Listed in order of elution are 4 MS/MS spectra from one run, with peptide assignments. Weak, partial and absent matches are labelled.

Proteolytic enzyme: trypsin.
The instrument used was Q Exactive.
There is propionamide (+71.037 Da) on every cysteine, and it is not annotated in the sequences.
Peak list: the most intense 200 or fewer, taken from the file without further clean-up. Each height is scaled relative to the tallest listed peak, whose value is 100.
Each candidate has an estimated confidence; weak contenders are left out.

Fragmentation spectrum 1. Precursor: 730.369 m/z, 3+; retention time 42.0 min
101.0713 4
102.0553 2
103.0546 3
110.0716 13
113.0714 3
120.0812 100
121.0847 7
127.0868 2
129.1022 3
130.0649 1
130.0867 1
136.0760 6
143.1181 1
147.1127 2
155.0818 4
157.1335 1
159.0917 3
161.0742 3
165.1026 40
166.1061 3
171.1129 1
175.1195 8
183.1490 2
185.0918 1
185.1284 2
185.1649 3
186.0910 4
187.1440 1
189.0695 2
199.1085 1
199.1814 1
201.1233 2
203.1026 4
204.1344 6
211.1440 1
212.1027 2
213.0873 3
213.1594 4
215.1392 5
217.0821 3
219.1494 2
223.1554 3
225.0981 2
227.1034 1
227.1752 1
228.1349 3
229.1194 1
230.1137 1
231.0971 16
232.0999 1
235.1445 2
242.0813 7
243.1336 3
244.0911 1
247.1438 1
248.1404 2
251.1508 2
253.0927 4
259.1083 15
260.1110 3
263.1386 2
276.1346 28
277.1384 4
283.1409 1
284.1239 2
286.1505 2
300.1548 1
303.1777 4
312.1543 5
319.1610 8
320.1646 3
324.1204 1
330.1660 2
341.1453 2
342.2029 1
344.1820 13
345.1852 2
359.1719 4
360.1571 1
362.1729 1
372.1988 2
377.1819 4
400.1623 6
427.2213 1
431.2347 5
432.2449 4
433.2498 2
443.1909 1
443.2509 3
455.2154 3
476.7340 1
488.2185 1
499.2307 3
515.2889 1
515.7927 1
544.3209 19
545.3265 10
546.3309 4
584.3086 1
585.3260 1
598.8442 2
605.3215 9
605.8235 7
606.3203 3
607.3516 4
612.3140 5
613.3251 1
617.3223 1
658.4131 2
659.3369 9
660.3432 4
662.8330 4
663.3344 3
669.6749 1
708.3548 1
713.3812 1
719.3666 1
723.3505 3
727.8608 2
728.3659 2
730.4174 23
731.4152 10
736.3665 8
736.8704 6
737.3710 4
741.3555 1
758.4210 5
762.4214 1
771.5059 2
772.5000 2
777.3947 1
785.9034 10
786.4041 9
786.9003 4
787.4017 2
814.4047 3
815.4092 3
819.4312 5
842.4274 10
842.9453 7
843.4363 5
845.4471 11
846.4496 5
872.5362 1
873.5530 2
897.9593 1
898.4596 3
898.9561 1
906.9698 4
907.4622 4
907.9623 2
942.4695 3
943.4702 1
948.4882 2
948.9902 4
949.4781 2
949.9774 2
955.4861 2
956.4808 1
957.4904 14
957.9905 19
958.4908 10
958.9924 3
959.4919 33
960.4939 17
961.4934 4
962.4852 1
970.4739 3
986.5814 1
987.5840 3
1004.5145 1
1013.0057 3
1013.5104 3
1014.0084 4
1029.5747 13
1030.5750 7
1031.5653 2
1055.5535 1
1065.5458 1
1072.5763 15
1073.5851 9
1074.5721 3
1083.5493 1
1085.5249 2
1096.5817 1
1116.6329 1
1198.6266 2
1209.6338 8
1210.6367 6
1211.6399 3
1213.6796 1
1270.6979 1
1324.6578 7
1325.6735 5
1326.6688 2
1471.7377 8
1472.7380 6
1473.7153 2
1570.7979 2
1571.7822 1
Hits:
- FQTEIVFDHINSVDLQQR | 0.99
Interpreted peaks: 120.0812 = Imm-F; 959.4919 = y8; 276.1346 = b2; 544.3209 = y4; 957.9905 = y16^2+i; 960.4939 = y8+i; 231.0971 = internal-TE; 1072.5763 = y9; 259.1083 = b2-NH3; 957.4904 = y16^2; 110.0716 = Imm-H; 344.1820 = internal-TEI; 845.4471 = y7; 958.4908 = y16^2+2i; 545.3265 = y4+i; 785.9034 = y13^2; 786.4041 = y13^2+i; 1073.5851 = y9+i; 605.3215 = y10^2; 175.1195 = y1; 736.3665 = y12^2; 1209.6338 = y10; 1471.7377 = y12; 121.0847 = Imm-F+i; 605.8235 = y10^2+i; 1324.6578 = y11; 736.8704 = y12^2+i; 1472.7380 = y12+i; 1210.6367 = y10+i; 400.1623 = internal-FDH; 846.4496 = y7+i; 758.4210 = y6; 431.2347 = y3; 215.1392 = internal-EI-CO; 961.4934 = y8+2i; 303.1777 = y2; 737.3710 = y12^2+2i; 786.9003 = y13^2+2i; 277.1384 = b2+i; 948.9902 = y16-H2O^2+i; 377.1819 = b3; 101.0713 = Imm-Q; 546.3309 = y4+2i; 662.8330 = y11^2; 906.9698 = y15^2; 253.0927 = internal-DH; 1014.0084 = y17-NH3^2+2i; 359.1719 = b3-H2O; 213.1594 = internal-IV; 203.1026 = internal-TE-CO; 499.2307 = internal-VFDH; 942.4695 = y8-NH3; 1013.5104 = y17-NH3^2+i; 443.2509 = internal-TEIV; 1013.0057 = y17-NH3^2; 213.0873 = internal-TE-H2O; 663.3344 = y11^2+i; 958.9924 = y16^2+3i; 185.1649 = internal-IV-CO; 898.4596 = y15-NH3^2; 606.3203 = y10^2+2i; 228.1349 = internal-IN; 1211.6399 = y10+2i; 223.1554 = internal-HI-CO; 243.1336 = internal-EI; 260.1110 = b2-NH3+i; 345.1852 = internal-TEI+i; 212.1027 = internal-QT-H2O; 286.1505 = y2-NH3; 728.3659 = y12-NH3^2+i; 787.4017 = y13^2+3i; 948.4882 = y16-H2O^2; 248.1404 = a2; 102.0553 = Imm-E; 1570.7979 = y13; 201.1233 = internal-DL-CO; 727.8608 = y12-NH3^2; 251.1508 = internal-HI; 225.0981 = internal-DH-CO; 219.1494 = internal-VF-CO; 342.2029 = internal-EIV; 230.1137 = internal-QT; 777.3947 = y13-NH3^2; 247.1438 = internal-VF; 897.9593 = y15-H2O^2; 232.0999 = internal-TE+i; 1055.5535 = y9-NH3; 943.4702 = y8-NH3+i; 362.1729 = internal-VFD; 898.9561 = y15-NH3^2+i; 360.1571 = b3-NH3; 488.2185 = b4-H2O; 229.1194 = internal-DL

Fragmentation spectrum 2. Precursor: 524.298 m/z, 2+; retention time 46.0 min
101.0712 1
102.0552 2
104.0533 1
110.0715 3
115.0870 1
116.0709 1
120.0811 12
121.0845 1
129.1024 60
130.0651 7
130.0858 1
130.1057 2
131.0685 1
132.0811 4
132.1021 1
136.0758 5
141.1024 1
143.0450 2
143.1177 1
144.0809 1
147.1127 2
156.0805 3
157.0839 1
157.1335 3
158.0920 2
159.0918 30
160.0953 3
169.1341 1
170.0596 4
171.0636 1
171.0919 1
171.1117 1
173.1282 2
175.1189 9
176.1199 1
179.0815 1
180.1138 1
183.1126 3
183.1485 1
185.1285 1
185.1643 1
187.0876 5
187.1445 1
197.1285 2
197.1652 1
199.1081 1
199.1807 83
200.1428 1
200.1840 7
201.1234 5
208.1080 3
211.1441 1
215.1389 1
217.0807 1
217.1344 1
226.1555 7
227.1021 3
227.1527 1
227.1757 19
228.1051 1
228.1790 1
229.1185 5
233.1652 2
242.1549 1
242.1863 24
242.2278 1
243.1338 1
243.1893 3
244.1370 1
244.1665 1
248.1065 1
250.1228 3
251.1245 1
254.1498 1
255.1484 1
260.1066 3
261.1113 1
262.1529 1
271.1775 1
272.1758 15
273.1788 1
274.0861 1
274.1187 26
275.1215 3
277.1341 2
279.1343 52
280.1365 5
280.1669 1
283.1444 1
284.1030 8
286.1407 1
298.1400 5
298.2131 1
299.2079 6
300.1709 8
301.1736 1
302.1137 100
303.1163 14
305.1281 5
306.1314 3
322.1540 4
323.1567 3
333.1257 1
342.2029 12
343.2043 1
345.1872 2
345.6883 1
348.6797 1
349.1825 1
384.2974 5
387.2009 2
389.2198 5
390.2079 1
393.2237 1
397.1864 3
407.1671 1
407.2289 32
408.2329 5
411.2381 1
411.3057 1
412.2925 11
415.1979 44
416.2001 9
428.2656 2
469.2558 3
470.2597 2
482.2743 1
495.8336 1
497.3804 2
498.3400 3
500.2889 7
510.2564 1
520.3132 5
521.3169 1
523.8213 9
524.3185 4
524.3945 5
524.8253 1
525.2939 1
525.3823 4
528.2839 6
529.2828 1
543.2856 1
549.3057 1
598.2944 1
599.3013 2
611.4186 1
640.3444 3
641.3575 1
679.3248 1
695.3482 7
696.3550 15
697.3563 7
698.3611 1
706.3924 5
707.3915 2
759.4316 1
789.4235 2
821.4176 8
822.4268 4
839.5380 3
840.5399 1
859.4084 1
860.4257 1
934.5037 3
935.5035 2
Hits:
- ILDWIKPY | 0.80
- IIDWIKPY | 0.20
Interpreted peaks for the leading candidate: 199.1807 = a2; 279.1343 = y2; 415.1979 = internal-LDW; 407.2289 = y3; 159.0918 = Imm-W; 227.1757 = b2; 342.2029 = b3; 416.2001 = internal-LDW+i; 821.4176 = y6; 200.1840 = a2+i; 500.2889 = a4; 528.2839 = b4; 520.3132 = y4; 136.0758 = Imm-Y; 408.2329 = y3+i; 389.2198 = y3-H2O; 280.1365 = y2+i; 706.3924 = y5; 822.4268 = y6+i; 934.5037 = y7; 160.0953 = Imm-W+i; 345.1872 = y5-NH3^2; 935.5035 = y7+i; 428.2656 = internal-WIK; 707.3915 = y5+i; 521.3169 = y4+i; 529.2828 = b4+i; 343.2043 = b3+i; 228.1790 = b2+i; 345.6883 = y5-NH3^2+i

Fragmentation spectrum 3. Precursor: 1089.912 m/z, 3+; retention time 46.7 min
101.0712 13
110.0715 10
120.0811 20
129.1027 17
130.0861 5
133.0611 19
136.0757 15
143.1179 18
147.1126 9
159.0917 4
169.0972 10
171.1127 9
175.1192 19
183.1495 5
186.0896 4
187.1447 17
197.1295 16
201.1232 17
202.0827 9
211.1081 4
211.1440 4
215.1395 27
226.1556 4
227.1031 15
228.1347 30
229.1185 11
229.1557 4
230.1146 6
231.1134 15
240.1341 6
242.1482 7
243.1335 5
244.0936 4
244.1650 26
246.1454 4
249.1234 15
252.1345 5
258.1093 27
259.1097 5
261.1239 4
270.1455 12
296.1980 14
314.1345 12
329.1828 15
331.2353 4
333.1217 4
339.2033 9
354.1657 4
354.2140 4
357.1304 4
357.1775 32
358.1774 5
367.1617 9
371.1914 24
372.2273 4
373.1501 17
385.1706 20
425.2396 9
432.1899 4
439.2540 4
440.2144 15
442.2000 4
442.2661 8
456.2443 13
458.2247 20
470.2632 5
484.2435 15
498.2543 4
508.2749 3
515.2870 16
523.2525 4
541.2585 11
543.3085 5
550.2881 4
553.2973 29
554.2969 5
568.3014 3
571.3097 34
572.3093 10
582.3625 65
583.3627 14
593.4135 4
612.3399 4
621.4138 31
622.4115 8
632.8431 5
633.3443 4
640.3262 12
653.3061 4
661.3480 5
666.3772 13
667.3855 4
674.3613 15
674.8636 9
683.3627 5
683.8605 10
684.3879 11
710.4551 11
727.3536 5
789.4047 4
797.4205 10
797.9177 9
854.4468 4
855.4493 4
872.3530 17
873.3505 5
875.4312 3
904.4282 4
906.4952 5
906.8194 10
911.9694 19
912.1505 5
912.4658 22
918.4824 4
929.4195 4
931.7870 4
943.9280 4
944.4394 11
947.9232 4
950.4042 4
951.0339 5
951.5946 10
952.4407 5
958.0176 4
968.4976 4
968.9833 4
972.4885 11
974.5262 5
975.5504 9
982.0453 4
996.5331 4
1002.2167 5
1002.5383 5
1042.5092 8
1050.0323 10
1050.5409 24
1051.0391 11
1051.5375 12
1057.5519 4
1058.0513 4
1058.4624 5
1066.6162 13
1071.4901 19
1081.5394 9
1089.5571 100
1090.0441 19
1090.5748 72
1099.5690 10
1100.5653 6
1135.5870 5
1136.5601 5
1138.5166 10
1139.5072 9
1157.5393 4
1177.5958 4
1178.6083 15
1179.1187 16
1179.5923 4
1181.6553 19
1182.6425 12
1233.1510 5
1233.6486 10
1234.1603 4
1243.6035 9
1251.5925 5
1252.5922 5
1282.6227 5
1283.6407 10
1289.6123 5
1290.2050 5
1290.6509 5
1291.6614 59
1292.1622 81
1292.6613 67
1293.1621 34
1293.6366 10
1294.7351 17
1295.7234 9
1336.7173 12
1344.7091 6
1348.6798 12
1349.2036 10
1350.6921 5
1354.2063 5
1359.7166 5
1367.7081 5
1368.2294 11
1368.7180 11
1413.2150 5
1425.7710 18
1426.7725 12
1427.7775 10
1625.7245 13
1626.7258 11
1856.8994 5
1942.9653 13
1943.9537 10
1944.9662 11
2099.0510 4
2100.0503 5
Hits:
- ITVQELPESAVGVSSDEVMLDDQLKPIQPK with an M+2 precursor | 0.90
Interpreted peaks: 1292.1622 = y24^2+i; 1292.6613 = y24^2+2i; 582.3625 = y5; 1291.6614 = y24^2; 1293.1621 = y24^2+3i; 571.3097 = b5; 357.1775 = internal-VQE; 228.1347 = internal-AVG; 553.2973 = b5-H2O; 215.1395 = b2; 244.1650 = y2; 1050.5409 = b10-H2O; 371.1914 = internal-QEL; 385.1706 = internal-PESA; 458.2247 = internal-TVQE; 1181.6553 = y10; 1425.7710 = y12; 129.1027 = y1-H2O; 1294.7351 = y11; 187.1447 = a2; 197.1295 = b2-H2O; 1179.1187 = y22^2+i; 1178.6083 = y22^2; 484.2435 = internal-PESAV; 329.1828 = internal-TVQ; 583.3627 = y5+i; 296.1980 = b3-H2O; 1066.6162 = y9; 1942.9653 = y17; 101.0712 = Imm-Q; 666.3772 = b6-H2O; 314.1345 = internal-PES; 1426.7725 = y12+i; 1051.5375 = y29^3; 710.4551 = y6; 684.3879 = b6; 1944.9662 = y17+2i; 541.2585 = internal-PESAVG; 572.3093 = b5+i; 1427.7775 = y12+2i; 951.5946 = y8; 1943.9537 = y17+i; 1099.5690 = y20^2; 1050.0323 = y19^2; 425.2396 = b4-NH3; 147.1126 = y1; 339.2033 = internal-PIQ; 442.2661 = b4; 1282.6227 = y24-H2O^2; 470.2632 = internal-VQEL; 2100.0503 = y19+i; 130.0861 = y1-NH3; 358.1774 = internal-VQE+i; 554.2969 = b5-H2O+i; 2099.0510 = y19; 226.1556 = y2-H2O; 667.3855 = b6-H2O+i; 354.2140 = y3-H2O; 372.2273 = y3

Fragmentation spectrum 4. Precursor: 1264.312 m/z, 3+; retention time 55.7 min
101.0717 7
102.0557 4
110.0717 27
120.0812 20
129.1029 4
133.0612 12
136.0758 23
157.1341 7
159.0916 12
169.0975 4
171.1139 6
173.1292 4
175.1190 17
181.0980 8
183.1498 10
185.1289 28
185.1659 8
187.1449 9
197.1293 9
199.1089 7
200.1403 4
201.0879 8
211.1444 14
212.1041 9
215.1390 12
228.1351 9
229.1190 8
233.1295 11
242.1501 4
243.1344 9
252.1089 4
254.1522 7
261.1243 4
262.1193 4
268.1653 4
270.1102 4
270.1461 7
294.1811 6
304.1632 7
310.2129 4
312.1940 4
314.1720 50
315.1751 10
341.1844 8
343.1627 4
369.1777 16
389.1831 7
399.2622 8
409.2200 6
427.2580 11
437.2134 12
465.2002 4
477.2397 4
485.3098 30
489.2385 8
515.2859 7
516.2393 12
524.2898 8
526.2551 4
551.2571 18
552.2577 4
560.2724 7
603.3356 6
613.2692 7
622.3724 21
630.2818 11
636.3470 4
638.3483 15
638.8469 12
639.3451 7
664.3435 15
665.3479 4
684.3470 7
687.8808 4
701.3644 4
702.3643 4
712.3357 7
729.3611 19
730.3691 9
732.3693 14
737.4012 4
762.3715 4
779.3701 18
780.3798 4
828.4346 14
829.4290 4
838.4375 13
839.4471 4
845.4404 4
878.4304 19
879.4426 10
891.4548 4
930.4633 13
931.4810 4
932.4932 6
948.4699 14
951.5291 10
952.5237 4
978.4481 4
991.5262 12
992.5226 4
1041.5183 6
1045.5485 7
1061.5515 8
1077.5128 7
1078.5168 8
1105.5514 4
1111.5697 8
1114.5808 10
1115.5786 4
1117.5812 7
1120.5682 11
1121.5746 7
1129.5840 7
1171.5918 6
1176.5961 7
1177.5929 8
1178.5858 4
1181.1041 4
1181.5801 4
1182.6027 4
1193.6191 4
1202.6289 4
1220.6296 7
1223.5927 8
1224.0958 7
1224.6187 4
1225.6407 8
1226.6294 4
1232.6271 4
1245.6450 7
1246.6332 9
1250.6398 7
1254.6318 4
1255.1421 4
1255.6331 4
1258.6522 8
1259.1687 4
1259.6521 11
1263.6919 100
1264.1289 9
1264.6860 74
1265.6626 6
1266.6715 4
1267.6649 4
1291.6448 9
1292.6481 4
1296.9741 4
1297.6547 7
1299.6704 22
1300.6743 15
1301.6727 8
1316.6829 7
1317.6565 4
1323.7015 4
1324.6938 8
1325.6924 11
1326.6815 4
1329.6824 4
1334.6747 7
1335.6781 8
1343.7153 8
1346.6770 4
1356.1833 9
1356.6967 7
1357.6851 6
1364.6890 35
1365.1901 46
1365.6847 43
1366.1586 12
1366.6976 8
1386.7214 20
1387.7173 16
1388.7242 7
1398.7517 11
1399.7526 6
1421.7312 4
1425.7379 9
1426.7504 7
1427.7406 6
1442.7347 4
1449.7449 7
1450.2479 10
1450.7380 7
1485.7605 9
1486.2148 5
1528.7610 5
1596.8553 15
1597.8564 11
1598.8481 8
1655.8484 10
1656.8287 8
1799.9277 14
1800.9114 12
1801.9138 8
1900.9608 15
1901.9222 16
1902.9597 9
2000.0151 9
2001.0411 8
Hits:
- LAEIYTEAGLPDGVFNVVTGSGAEVGQYLTDHPGIAK with an M+2 precursor | 0.99
Interpreted peaks: 314.1720 = b3; 1365.1901 = y27^2+i; 1365.6847 = y27^2+2i; 1364.6890 = y27^2; 485.3098 = y5; 185.1289 = b2; 110.0717 = Imm-H; 136.0758 = Imm-Y; 1299.6704 = y12; 622.3724 = y6; 120.0812 = Imm-F; 369.1777 = internal-PDGV; 1900.9608 = y19; 1300.6743 = y12+i; 948.4699 = b9; 828.4346 = y16^2; 1799.9277 = y18; 838.4375 = y8; 930.4633 = b9-H2O; 427.2580 = b4; 1398.7517 = y13; 1655.8484 = y16; 1114.5808 = y10; 1450.2479 = y29^2+i; 315.1751 = b3+i; 951.5291 = y9; 1356.1833 = y27-NH3^2; 2000.0151 = y20; 1225.6407 = y11-NH3; 399.2622 = a4; 1301.6727 = y12+2i; 1061.5515 = b10; 1258.6522 = y25^2; 1356.6967 = y27-NH3^2+i; 1449.7449 = y29^2; 1450.7380 = y29^2+2i; 101.0717 = Imm-Q; 157.1341 = a2; 1399.7526 = y13+i; 1041.5183 = y21-NH3^2; 1171.5918 = y23-H2O^2; 477.2397 = internal-AEIY; 737.4012 = y7; 102.0557 = Imm-E; 465.2002 = internal-YTEA; 129.1029 = y1-H2O; 839.4471 = y8+i; 200.1403 = y2-H2O; 1115.5786 = y10+i; 268.1653 = internal-GLP; 891.4548 = b8; 270.1102 = internal-PDG; 242.1501 = internal-AGL